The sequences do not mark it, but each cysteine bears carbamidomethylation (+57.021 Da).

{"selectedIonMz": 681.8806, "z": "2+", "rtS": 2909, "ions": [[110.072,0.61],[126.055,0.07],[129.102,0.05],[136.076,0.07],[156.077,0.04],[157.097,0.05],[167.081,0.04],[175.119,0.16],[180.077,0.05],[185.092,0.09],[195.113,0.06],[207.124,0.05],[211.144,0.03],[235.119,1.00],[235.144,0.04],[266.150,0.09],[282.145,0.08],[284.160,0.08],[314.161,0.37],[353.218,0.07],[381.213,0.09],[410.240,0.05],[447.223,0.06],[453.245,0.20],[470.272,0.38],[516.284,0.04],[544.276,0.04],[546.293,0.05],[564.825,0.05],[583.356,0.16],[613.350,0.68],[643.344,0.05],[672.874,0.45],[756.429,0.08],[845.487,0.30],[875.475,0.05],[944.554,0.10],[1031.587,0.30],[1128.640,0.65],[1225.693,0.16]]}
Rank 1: HPPSVYVLPPTR
Confidence in the match: almost certain
Modifications: none | Monoisotopic mass: 1361.7456 Da | Precursor error: +0.8 ppm | Explained intensity: 93% | Backbone bonds with an ion: 8 of 11 | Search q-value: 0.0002 | Source protein: Ig mu chain C region (IGHM, A0A3Q2H908) | Stretches of unproven order: Y6-V7, P9-T11
Marked peaks:
ion	m/z
Imm-H	110.07
Imm-Y	136.08
int. PS-CO	157.10
int. PS-H2O	167.08
y1	175.12
int. PS	185.09
int. PP	195.11
a2	207.12
int. LP	211.14
b2	235.12
int. PSV-H2O	266.15
int. PPS	282.15
int. PSV	284.16
b3-H2O	314.16
int. PPSV	381.21
int. PSVY	447.22
y4-NH3	453.25
y4	470.27
int. PPSVY	544.28
int. PSVYV	546.29
y10^2	564.83
y5	583.36
y11^2	613.35
int. PPSVYV	643.34
p-H2O^2	672.87
y7	845.49
b8-H2O	875.48
y8	944.55
y9	1031.59
y10	1128.64
y11	1225.69

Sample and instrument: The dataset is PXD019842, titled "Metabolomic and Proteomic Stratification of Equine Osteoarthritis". Species: Equus caballus. The sample: material: synovial fluid; extract: ProteoMiner depleted. Digested with trypsin. The spectra were recorded on Q Exactive.